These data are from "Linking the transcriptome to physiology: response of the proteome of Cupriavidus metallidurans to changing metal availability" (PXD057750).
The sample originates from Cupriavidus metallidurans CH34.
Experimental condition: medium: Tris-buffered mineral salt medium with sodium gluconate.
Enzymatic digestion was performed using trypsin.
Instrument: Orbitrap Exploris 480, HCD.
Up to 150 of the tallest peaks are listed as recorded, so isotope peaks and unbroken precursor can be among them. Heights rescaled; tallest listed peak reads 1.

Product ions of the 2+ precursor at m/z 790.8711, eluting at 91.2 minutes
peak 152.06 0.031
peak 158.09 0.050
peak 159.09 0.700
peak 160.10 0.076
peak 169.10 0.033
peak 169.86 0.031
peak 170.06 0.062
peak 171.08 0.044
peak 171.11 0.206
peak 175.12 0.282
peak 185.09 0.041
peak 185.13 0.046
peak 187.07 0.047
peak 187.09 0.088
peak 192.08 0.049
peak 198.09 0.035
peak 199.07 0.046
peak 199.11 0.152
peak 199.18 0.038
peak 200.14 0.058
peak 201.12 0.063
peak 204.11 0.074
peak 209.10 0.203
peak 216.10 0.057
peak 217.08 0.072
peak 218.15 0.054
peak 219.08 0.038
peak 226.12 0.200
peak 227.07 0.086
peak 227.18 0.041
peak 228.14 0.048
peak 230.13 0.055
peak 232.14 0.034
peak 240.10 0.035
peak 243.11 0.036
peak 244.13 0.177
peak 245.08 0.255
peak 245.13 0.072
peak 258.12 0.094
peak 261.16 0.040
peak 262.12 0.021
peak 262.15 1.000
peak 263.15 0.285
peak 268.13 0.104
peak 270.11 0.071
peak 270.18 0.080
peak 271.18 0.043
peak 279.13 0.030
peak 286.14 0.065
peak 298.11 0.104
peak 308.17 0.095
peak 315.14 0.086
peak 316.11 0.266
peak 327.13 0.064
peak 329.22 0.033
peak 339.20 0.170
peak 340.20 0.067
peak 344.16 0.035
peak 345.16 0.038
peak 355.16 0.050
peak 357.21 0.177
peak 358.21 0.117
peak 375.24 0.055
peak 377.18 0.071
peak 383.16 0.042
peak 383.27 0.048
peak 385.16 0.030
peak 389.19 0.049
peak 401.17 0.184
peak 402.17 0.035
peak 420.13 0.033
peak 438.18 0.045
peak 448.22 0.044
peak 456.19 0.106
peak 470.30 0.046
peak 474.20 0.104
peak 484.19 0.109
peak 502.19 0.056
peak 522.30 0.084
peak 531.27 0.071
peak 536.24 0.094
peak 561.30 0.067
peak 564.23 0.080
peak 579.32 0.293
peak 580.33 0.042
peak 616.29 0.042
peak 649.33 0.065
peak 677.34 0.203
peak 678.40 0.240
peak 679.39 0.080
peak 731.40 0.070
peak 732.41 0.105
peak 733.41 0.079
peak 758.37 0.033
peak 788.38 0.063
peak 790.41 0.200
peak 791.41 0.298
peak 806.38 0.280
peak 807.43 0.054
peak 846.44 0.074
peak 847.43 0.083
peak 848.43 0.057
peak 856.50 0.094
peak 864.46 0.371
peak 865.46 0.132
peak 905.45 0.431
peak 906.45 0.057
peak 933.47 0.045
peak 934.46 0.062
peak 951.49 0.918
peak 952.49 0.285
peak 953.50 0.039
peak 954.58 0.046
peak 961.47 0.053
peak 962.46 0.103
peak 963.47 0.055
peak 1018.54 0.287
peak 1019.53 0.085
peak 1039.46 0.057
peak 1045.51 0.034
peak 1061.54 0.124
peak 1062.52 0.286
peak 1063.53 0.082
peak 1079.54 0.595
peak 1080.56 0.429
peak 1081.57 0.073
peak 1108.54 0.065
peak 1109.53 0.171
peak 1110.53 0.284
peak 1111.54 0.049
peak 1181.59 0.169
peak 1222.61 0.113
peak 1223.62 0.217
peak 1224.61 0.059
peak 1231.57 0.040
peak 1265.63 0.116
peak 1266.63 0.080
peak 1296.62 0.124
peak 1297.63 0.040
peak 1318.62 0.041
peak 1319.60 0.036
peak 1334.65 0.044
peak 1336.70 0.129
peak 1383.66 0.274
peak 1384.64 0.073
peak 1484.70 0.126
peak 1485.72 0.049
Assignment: EDAWQSGEVGFLSR
How sure: 99%
Chemical formula: C69H101N19O24
Monoisotopic mass: 1579.7267 Da
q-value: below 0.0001
Protein match: Replicase protein (repA, Q1LB00)
Residues: 53-66
Organism: Cupriavidus metallidurans
Stretches of unproven order: E1-D2
Peak assignments: y(1)-17 (158.09) | imm W (159.09) | imm W isotope (160.10) | y(1) (175.12) | internal-DA (187.07) | internal-QS-18 (198.09) | internal-LS (201.12) | internal-QS (216.10) | a(2) (217.08) | b(2)-18 (227.07) | internal-AW-28 (230.13) | b(2) (245.08) | y(2)-17 (245.13) | internal-AW (258.12) | internal-FL (261.16) | y(2) (262.15) | y(2) isotope (263.15) | internal-GEV-18 (268.13) | internal-GEV (286.14) | internal-WQ (315.14) | b(3) (316.11) | y(3) (375.24) | a(4) (474.20) | b(4)-18 (484.19) | b(4) (502.19) | y(4) (522.30) | y(10)-18^2 (531.27) | y(5) (579.32) | y(5) isotope (580.33) | y(6) (678.40) | y(7) (807.43) | y(8)-18 (846.44) | y(8)-17 (847.43) | y(8) (864.46) | y(8) isotope (865.46) | y(9)-18 (933.47) | y(9)-17 (934.46) | y(9) (951.49) | y(9) isotope (952.49) | y(9) 2nd isotope (953.50) | y(10)-18 (1061.54) | y(10)-17 (1062.52) | y(10) (1079.54) | y(11) (1265.63) | y(11) isotope (1266.63) | b(12) (1319.60)